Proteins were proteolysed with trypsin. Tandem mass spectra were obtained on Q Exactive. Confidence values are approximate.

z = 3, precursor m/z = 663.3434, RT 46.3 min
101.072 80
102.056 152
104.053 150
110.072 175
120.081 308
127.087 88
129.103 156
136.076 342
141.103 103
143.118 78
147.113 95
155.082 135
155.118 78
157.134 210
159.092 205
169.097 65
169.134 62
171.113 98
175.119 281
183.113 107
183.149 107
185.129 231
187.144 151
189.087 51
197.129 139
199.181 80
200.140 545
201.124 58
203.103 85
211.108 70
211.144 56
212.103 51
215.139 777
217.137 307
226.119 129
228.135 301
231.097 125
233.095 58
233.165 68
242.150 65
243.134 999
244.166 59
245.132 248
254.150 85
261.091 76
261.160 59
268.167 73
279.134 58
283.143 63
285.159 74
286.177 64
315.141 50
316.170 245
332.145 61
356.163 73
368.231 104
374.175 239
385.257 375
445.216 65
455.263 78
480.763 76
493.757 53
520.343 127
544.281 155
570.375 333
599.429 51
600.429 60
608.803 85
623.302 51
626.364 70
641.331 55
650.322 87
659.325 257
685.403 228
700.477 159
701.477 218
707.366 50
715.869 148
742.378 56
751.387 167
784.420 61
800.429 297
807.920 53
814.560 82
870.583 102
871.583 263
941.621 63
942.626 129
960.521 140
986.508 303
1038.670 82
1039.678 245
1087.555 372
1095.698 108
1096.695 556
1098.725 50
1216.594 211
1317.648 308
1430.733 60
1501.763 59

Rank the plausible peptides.
LEMLALTETWDN(deam)GKPIR (prob. 0.99)

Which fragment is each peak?
102.056 -> imm(E), 104.053 -> imm(M), 157.134 -> internal-LA-CO, 159.092 -> imm(W), 175.119 -> y1+, 183.149 -> internal-PI-CO, 185.129 -> internal-LA, 203.103 -> internal-TE-CO, 211.144 -> internal-PI, 215.139 -> a2+, 217.137 -> internal-ML-CO, 231.097 -> internal-TE, 233.095 -> internal-EM-CO, 243.134 -> b2+, 245.132 -> internal-ML, 261.091 -> internal-EM, 268.167 -> internal-ALT-H2O, 286.177 -> internal-ALT, 316.170 -> internal-MLA, 332.145 -> internal-TET, 356.163 -> b3-H2O+, 368.231 -> y3-NH3+, 374.175 -> b3+, 385.257 -> y3+, 445.216 -> internal-EMLA, 493.757 -> y8++, 544.281 -> y9++, 570.375 -> y5+, 608.803 -> y10++, 650.322 -> y11-H2O++, 659.325 -> y11++, 685.403 -> y6+, 715.869 -> y12++, 742.378 -> y13-H2O++, 751.387 -> y13++, 800.429 -> y7+, 986.508 -> y8+, 1087.555 -> y9+, 1216.594 -> y10+, 1317.648 -> y11+, 1430.733 -> y12+, 1501.763 -> y13+

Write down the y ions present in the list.
y1, y3, y5, y6, y7, y8, y9, y10, y11, y12 and y13.

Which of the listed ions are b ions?
b2 and b3.

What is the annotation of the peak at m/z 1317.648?
m/z 1317.648 is assigned as y11+, that is, the last 11 residues (TETWDNGKPIR), charge 1+.

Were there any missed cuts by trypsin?
Zero.